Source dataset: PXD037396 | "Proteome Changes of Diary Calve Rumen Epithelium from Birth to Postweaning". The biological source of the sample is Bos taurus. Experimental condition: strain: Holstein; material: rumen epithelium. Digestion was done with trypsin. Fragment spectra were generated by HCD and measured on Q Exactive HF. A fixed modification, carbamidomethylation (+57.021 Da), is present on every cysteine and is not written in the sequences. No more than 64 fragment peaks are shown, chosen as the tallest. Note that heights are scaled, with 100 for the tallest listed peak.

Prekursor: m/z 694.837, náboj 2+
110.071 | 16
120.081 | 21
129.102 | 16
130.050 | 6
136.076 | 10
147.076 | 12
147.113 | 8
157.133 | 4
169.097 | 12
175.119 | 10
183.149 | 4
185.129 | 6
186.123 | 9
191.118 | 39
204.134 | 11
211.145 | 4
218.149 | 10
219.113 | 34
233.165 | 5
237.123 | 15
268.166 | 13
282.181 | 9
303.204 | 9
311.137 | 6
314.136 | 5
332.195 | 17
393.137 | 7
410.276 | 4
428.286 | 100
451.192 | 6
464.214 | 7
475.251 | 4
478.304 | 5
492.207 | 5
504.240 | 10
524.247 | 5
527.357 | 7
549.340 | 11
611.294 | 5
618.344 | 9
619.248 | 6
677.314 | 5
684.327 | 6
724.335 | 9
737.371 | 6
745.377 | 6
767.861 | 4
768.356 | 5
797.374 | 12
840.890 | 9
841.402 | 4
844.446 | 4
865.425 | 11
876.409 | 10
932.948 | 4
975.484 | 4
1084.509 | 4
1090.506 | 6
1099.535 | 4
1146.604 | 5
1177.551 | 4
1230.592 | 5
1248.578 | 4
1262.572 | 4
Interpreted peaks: y1 +R 175.119; y5 737.371; y6 +Q 865.425; b3 +[Gln->pyro-Glu]-QAQ 311.137; b5 +NV 524.247; immonium H 110.071; immonium Y 136.076
Plausible peptides:
1. [Gln->pyro-Glu]-QAQNVQYYHVR (90%)
Modifications: cyclisation to pyroglutamate on the N-terminus
Formula: C62H89N19O18
Monoisotopic mass: 1387.6633 Da
Matched intensity: 10%
Bonds covered: 4 of 10
From protein: Peptidoglycan recognition protein 1 (PGLYRP1, Q8SPP7)
Protein's organism: Bos taurus